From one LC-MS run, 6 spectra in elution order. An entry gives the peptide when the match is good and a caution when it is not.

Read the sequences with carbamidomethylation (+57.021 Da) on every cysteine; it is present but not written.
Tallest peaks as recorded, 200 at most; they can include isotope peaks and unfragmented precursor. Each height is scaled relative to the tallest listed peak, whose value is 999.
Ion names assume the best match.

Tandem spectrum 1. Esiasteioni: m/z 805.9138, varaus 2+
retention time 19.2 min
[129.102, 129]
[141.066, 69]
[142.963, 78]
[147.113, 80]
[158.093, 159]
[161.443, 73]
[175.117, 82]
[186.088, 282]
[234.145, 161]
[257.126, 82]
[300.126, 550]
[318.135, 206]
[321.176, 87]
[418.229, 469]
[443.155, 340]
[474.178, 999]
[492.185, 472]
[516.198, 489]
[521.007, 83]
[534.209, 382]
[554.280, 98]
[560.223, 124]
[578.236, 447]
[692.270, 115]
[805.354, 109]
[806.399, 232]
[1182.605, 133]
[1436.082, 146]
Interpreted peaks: y_4 418.229; b_2 186.088; y_2 234.145; a_2 158.093; y_11 1182.605; y_1-H2O 129.102; y_3 321.176; b_3 257.126; y_1 147.113
Peptide: NAATAGHEKVDVPSSK 90%
Precursor neutral mass: 1609.813 Da
Residues whose order the peaks leave open: N1-A2, T4-A5, G6-V12

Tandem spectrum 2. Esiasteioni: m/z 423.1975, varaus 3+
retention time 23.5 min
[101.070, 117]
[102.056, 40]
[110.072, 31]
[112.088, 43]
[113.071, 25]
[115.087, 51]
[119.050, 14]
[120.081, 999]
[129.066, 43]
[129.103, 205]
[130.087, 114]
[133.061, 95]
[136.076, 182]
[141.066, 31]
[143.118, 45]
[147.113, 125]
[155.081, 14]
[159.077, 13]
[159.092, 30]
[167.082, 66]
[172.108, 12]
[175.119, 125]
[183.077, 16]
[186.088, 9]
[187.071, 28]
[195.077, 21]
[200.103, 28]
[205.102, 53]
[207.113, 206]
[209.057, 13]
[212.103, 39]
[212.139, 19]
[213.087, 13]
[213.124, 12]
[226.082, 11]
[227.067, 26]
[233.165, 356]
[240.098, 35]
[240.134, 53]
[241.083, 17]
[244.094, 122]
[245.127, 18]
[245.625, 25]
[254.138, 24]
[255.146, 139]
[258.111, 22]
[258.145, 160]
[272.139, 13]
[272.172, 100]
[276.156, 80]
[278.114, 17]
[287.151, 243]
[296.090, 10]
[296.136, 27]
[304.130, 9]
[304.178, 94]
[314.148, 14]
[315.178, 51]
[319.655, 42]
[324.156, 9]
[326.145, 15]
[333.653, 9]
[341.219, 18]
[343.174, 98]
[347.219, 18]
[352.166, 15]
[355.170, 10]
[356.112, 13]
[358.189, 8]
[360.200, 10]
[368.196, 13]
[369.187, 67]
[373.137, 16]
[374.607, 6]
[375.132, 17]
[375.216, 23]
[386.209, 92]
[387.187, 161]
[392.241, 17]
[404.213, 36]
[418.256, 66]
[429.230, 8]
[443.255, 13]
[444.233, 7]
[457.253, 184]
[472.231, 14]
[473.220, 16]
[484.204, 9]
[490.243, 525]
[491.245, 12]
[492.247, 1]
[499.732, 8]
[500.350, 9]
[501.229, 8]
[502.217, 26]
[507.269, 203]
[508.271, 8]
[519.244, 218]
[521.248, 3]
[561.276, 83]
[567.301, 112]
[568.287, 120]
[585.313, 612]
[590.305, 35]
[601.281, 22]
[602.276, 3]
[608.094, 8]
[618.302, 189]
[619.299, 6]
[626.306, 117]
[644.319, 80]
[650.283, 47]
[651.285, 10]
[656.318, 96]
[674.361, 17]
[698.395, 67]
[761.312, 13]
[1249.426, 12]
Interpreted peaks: imm(F) 120.081; b_4 490.243; b_2-NH3 287.151; y_4 519.244; y_1-H2O 129.103; b_5 618.302; y_3-NH3 387.187; y_2-H2O 258.145; y_1 147.113; internal-DQ 244.094; y_1-NH3 130.087; internal-RAD 343.174; b_2 304.178; y_3-H2O 386.209; y_2 276.156; y_5 650.283; imm(R-NH3) 112.088; imm(E) 102.056; y_3 404.213; a_5 590.305; internal-QE-H2O 240.098; internal-AD 187.071; y_4-NH3 502.217; b_4++ 245.625; b_3 375.216; internal-QE 258.111; b_5-NH3 601.281; a_3 347.219; internal-DQM 375.132; b_4-NH3 473.220; internal-DQE 373.137; b_4-H2O 472.231; y_6-NH3 761.312; internal-AD-CO 159.077; b_4 iso1 491.245; y_5 iso1 651.285; y_4-H2O 501.229; b_3-NH3 358.189; b_4 iso2 492.247
Peptide: FRADQMDQEK 99%
Precursor neutral mass: 1266.571 Da
Residues whose order the peaks leave open: F1-R2

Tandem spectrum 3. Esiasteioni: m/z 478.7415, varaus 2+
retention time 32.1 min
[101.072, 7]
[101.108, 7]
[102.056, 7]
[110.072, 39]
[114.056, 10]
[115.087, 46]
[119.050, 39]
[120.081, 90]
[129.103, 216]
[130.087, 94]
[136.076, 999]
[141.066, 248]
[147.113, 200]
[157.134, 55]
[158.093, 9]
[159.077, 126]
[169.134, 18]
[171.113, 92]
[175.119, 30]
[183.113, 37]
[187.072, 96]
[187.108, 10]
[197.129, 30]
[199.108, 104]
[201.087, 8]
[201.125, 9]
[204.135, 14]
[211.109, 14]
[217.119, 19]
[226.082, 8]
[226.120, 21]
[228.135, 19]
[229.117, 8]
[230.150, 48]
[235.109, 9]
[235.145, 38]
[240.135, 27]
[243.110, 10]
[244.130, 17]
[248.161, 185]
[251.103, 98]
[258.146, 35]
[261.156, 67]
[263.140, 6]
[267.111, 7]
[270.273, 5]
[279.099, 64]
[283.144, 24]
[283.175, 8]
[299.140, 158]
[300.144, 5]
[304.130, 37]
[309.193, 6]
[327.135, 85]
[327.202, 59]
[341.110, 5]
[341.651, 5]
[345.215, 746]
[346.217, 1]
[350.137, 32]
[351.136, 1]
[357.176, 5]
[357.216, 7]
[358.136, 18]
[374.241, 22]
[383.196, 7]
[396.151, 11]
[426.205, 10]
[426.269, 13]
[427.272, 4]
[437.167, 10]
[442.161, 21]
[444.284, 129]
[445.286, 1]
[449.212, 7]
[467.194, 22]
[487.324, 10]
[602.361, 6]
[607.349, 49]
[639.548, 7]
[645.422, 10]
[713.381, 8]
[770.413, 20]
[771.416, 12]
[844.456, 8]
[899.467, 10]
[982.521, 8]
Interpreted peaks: imm(Y) 136.076; y_3 345.215; y_1-H2O 129.103; y_1 147.113; y_2 248.161; internal-YY-CO 299.140; y_4 444.284; a_2 159.077; internal-PT 199.108; internal-DY-CO 251.103; b_2 187.072; y_1-NH3 130.087; internal-PT-CO 171.113; internal-YY 327.135; internal-DY 279.099; y_3-H2O 327.202; y_5 607.349; y_2-H2O 230.150; internal-YV-CO 235.145; b_3 350.137; internal-VP 197.129; internal-DYY 442.161; y_6 770.413; internal-VP-CO 169.134; y_4-H2O 426.269; y_6 iso1 771.416; internal-YYV 426.205; imm(K) 101.108; internal-YV 263.140; internal-YY-CO iso1 300.144; y_4-H2O iso1 427.272; y_4 iso1 445.286; y_3 iso1 346.217
Peptide: ADYYVPTK 99%
Precursor neutral mass: 955.468 Da
Residues whose order the peaks leave open: A1-D2

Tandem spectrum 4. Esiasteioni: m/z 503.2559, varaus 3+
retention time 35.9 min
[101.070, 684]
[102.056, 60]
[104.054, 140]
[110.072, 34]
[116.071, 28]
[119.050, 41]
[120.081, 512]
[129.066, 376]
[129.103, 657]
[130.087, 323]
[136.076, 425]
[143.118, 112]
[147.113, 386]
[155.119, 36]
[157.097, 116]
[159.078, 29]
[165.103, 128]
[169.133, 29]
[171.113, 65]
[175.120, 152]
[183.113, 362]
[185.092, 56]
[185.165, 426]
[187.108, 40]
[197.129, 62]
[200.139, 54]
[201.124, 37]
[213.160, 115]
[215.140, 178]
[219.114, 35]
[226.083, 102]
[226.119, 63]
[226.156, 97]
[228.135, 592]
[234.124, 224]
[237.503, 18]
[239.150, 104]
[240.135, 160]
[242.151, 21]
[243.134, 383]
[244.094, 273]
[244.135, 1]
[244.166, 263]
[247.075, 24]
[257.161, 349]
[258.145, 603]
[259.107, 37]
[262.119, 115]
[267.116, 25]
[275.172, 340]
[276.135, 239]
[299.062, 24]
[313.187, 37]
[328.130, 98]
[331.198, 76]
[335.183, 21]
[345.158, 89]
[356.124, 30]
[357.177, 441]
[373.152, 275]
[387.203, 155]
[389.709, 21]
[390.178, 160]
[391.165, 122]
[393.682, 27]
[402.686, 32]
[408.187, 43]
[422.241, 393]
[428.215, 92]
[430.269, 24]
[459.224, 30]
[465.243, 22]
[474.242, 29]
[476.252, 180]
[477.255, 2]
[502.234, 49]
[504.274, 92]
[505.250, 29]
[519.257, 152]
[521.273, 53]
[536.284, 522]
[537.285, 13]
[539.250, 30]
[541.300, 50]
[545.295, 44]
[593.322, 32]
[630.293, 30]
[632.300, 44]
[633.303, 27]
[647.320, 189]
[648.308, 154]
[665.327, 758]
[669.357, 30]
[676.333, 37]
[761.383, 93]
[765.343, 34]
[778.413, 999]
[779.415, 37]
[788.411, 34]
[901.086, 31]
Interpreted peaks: imm(Q) 101.070; y_1-H2O 129.103; imm(Y) 136.076; y_1 147.113; y_1-NH3 130.087; y_2 244.166; imm(M) 104.054; b_3++ 157.097; y_2-H2O 226.156; b_4 428.215; y_3 331.198; b_2 185.092; b_5 541.300; y_5 545.295; y_6 676.333; b_3 313.187; b_6 669.357; y_12+++ 474.242; y_4 430.269; b_6++ 335.183
Peptide: SPKDIQYMDVSPK 90%
Precursor neutral mass: 1506.746 Da
Residues whose order the peaks leave open: none
Further peaks fit a co-eluting peptide: GAVLENFQK, 2+, precursor 503.27. Ions: b_2 129.066; b_3 228.135; y_2 275.172; y_3 422.241; y_4 536.284; y_5 665.327; y_6 778.413

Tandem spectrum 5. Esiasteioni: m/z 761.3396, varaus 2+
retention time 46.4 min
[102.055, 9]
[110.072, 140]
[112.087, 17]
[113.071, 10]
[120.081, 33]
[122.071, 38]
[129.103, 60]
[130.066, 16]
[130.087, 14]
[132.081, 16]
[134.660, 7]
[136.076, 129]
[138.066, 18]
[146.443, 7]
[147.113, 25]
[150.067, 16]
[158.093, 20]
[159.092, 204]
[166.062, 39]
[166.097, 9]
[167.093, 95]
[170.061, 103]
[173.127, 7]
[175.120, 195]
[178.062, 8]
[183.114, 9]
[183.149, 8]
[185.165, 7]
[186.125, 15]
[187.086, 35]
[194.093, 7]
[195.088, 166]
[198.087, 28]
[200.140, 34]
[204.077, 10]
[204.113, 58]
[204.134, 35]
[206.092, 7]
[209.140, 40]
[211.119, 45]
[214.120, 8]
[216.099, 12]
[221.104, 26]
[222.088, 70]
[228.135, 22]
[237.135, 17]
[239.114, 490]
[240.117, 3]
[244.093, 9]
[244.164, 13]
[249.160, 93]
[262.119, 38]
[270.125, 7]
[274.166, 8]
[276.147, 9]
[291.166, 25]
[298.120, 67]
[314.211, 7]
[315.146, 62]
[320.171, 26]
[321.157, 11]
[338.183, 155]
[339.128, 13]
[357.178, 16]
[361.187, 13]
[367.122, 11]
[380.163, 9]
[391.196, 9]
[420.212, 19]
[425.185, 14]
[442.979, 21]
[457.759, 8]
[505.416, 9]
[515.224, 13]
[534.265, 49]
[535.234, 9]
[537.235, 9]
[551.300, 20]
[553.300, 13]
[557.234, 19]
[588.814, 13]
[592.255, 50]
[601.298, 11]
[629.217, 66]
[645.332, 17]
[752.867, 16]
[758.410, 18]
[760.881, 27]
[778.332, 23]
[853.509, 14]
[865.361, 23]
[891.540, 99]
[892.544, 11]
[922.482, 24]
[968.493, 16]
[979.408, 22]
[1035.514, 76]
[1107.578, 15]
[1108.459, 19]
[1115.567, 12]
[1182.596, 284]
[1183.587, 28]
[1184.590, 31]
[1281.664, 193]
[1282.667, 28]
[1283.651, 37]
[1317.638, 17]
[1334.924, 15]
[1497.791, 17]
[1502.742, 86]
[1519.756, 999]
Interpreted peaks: imm(W) 159.092; b_2-NH3 298.120; b_2 315.146; y_1-H2O 129.103; y_6 592.255; y_2 204.134; y_1 147.113; y_3 291.166; y_8 865.361; y_7 778.332; y_9 979.408; y_10 1108.459; y_4 420.212; y_2-H2O 186.125; y_1-NH3 130.087; y_5 535.234; imm(E) 102.055
Peptide: WQVENSWGDESGK 90%
Precursor neutral mass: 1520.665 Da
Residues whose order the peaks leave open: W1-Q2
Further peaks fit a co-eluting peptide: THVFNYLLNNER, 2+, precursor 760.39. Ions: y_1 175.120; b_2 239.114; b_3 338.183; y_5 645.332; y_6 758.410; y_8 1035.514; y_9 1182.596; y_10 1281.664

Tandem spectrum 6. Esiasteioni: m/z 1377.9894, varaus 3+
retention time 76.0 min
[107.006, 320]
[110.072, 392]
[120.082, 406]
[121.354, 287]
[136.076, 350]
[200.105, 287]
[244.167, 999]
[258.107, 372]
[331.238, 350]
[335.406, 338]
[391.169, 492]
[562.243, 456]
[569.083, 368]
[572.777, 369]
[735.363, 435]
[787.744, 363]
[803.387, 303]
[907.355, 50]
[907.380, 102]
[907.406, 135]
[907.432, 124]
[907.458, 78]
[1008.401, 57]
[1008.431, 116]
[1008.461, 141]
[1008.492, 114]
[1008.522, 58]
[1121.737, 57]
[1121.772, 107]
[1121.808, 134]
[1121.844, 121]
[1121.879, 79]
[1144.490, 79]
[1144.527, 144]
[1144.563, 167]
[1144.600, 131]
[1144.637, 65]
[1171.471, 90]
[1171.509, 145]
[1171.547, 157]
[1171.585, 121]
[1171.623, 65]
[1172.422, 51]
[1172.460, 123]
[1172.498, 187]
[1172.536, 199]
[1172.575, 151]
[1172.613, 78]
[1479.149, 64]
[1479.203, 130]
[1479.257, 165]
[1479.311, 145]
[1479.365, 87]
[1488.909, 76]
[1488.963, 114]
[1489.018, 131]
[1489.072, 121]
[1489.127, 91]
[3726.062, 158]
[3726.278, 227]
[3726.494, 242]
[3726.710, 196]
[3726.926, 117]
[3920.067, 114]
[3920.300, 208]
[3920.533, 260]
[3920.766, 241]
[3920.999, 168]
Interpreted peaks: y_2 244.167; b_5 562.243; y_6 735.363; imm(F) 120.082; imm(H) 110.072; b_11++ 572.777; imm(Y) 136.076; b_7 803.387; b_11 1144.563; y_10 1171.509; y_20-H2O++ 1144.527; y_9 1008.461; y_8 907.406
Peptide: FGHGYIQGANVAAQELGLAGNEIDMQYLYTGDFQDTPK 60%
Precursor neutral mass: 4130.946 Da

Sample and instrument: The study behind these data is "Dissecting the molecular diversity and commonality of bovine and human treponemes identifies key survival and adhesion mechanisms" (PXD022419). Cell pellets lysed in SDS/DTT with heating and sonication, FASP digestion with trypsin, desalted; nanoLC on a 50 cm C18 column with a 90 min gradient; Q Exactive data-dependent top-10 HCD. Protease: trypsin. The experiment used Q Exactive as its mass spectrometer.